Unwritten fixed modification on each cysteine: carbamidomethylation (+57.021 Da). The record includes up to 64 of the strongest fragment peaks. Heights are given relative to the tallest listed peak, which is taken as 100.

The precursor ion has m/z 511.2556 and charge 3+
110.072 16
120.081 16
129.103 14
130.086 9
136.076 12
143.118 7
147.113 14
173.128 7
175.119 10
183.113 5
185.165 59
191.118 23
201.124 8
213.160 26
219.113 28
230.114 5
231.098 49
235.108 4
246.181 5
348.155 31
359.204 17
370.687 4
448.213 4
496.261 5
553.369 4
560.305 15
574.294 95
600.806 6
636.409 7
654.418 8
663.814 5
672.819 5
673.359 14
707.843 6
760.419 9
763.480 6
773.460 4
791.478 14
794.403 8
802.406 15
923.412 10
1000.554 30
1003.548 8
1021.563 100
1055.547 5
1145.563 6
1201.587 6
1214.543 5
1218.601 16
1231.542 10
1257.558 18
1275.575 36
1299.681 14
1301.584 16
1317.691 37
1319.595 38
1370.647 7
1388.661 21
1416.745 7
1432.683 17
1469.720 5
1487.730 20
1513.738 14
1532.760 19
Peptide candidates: {"VLTTGINGELHPSR, carrying a calcium ion in place of two protons (+37.947 Da) at an undetermined site": 0.35}
Neutral mass: 1530.745 Da
Peak annotations: 110.072 (Imm-H), 175.119 (y1), 185.165 (a2), 213.160 (b2), 359.204 (y3), 496.261 (y4), 707.843 (y13-H2O^2), 923.412 (b9), 1301.584 (y12-H2O), 1319.595 (y12), 1432.683 (y13)

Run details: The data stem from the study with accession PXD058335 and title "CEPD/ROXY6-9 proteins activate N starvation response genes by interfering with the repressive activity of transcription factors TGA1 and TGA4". The specimen is from Arabidopsis thaliana. Recorded for this sample: strain: Col-0; material: root; treatment: biotin 150 µM, 1 h; extract: streptavidin pull-down of biotinylated proteins. The digesting enzyme was trypsin. Spectrometer: Q Exactive HF. Multiply charged fragments may be listed at their singly charged m/z, since the data were charge-deconvoluted.